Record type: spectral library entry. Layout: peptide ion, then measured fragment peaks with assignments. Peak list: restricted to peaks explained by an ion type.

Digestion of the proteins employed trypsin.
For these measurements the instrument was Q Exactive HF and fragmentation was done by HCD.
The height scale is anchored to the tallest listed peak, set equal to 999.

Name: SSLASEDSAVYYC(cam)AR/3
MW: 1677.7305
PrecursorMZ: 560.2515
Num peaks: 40
102.0554 79 imm(E)
131.0816 41 int. AS-CO
133.0434 49 imm(C(cam))
136.0759 999 imm(Y)
141.0661 35 int. AS-H2O
147.0765 115 a2
157.0611 39 b2-H2O
157.1339 89 int. LA-CO
158.0923 48 y1-NH3
159.0764 74 int. AS
173.1285 144 int. SL-CO
175.0716 73 b2
175.1191 215 y1
185.1289 40 int. LA
189.0874 52 int. SE-CO
199.0719 32 int. SE-H2O
201.1237 125 int. SL
217.0821 61 int. SE
235.1432 66 int. VY-CO
246.1570 69 y2
263.1396 36 int. VY
270.1450 180 b3-H2O
272.1610 44 int. SLA
285.1296 33 y4^2
288.1552 88 b3
324.1009 35 int. YC(cam)
332.1099 61 int. SED
341.1813 42 b4-H2O
359.1926 45 b4
389.1614 89 y3-NH3
403.1435 46 int. ASED
406.1873 230 y3
428.2144 31 b5-H2O
552.2253 32 y4-NH3
569.2500 495 y4
732.3134 805 y5
759.3138 43 b8-H2O
831.3824 242 y6
902.4208 53 y7
989.4506 50 y8
Confidence: 0.99

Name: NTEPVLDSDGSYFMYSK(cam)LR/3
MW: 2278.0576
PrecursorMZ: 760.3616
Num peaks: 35
102.0554 365 imm(E)
120.0811 419 imm(F)
136.0758 753 imm(Y)
169.1337 905 int. PV-CO
175.1192 267 y1
188.1031 324 a2
197.1286 762 int. PV
198.0874 487 b2-H2O
199.0716 409 b2-NH3
201.1234 156 int. LD-CO
216.0980 999 b2
229.1176 173 int. LD
288.2028 147 y2
310.2122 139 int. PVL
327.1299 288 b3-H2O
345.1390 120 b3
425.2407 202 int. PVLD
473.3190 88 y3
560.3533 376 y4
627.2996 94 int. PVLDSD
723.4154 484 y5
755.8498 84 y12^2
813.3701 70 y13^2
813.8707 77 y13^2 iso1
854.4559 414 y6
869.9057 118 y14^2
967.9724 159 y16^2
1001.5245 450 y7
1164.5850 219 y8
1251.6299 118 y9
1308.6384 265 y10
1423.6732 133 y11
1510.7013 187 y12
1625.7473 179 y13
1738.8162 109 y14
Confidence: 0.90

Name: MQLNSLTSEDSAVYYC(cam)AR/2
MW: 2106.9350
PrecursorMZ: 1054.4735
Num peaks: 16
101.0714 455 imm(Q)
102.0555 168 imm(E)
104.0532 634 imm(M)
136.0757 742 imm(Y)
175.1191 532 y1
246.1567 159 y2
260.1060 999 b2
315.1677 152 int. LNS
406.1859 221 y3
732.3149 588 y5
989.4474 345 y8
1104.4670 331 y9
1233.5176 248 y10
1320.5405 336 y11
1321.5458 361 y11 iso1
1421.6134 535 y12
Confidence: 0.99